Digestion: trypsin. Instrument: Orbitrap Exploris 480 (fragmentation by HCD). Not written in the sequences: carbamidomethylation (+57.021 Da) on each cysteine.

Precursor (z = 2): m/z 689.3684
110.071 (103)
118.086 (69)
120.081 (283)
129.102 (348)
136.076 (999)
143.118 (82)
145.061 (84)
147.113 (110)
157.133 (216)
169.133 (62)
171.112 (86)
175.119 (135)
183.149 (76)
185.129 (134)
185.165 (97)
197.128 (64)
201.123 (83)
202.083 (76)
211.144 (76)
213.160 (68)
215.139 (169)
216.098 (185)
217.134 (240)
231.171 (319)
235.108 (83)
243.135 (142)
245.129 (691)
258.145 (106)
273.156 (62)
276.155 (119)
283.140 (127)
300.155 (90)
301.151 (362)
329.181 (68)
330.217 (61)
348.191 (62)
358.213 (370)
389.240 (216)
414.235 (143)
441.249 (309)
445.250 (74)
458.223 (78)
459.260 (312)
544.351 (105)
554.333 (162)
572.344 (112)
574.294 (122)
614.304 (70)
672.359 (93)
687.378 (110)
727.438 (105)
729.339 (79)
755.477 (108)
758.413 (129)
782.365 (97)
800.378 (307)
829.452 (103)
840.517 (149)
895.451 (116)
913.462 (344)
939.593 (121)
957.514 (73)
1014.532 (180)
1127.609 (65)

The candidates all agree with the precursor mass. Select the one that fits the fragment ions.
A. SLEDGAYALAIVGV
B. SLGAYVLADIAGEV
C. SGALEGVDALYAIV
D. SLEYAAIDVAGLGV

The answer is C, SGALEGVDALYAIV. Matched ions (b and y): 2 for A, 4 for B, 9 for C and 2 for D.

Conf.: 0.99
Peaks accounted for:
y1: 118.09
y2: 231.17
b2: 145.06
b3: 216.10
b4: 329.18
b5: 458.22
b8: 729.34
b9: 800.38
b10: 913.46
y2-H2O: 213.16
b9-H2O: 782.37
b10-H2O: 895.45
internal-LEG: 300.16
internal-ALY: 348.19
imm Y: 136.08